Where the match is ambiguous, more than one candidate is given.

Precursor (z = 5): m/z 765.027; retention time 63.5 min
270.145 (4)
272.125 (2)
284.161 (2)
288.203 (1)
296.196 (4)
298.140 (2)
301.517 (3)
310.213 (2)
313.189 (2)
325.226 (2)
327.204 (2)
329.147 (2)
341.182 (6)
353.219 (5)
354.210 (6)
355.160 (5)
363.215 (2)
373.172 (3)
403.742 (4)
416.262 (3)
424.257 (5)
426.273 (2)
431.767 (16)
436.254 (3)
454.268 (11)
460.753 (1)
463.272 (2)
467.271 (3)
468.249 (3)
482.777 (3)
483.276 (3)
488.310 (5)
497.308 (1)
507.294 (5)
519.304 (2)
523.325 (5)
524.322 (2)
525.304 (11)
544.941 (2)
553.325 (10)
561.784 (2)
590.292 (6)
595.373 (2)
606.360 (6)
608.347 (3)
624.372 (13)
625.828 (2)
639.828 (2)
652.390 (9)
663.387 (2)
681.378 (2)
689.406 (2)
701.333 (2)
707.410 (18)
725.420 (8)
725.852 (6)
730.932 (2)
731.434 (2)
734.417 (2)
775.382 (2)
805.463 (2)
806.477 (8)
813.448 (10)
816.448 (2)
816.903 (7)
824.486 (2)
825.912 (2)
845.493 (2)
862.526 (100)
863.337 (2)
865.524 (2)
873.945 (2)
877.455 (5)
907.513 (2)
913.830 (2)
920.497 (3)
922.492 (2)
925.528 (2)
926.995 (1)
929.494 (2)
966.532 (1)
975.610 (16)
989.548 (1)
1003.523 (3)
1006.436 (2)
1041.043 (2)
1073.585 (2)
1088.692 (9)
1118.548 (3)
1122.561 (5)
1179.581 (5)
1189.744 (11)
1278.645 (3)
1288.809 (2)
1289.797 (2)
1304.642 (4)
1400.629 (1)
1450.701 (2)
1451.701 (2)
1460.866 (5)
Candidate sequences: {"TPAALAVTVTGTPAAARPVAADSDGVGDVTLLPIVHQLR": 0.90}
Modifications: none | Monoisotopic mass: 3820.0847 Da | Cleavages seen: 18 of 38 | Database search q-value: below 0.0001
Peak identities:
270.145: b3
272.125: int(DGV)
288.203: y2
310.213: int(PIV)
313.189: a4
327.204: int(AALA)
329.147: int(DGVG)
341.182: b4
353.219: int(PAAL)
373.172: int(GDVT)
416.262: y3
424.257: int(PAALA)
426.273: a5
431.767: y7++
436.254: b5-H2O
454.268: b5
467.271: int(PAAAR)
488.310: y8++
497.308: a6
507.294: b6-H2O
523.325: int(PAALAV)
525.304: b6
553.325: y4
595.373: y10++
606.360: b7-H2O
624.372: b7
652.390: y5
707.410: b8-H2O
725.420: b8
730.932: y13++
731.434: y13++ iso1
806.477: b9-H2O
824.486: b9
845.493: y7-NH3
862.526: y7
925.528: b10
975.610: y8
1088.692: y9
1189.744: y10
1288.809: y11
1460.866: y13

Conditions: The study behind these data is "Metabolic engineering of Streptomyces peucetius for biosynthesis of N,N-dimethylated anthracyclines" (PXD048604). The sample was prepared from Streptomyces peucetius subsp. caesius. Proteins were cut into peptides with trypsin. MS/MS on Q Exactive HF, fragmentation by HCD.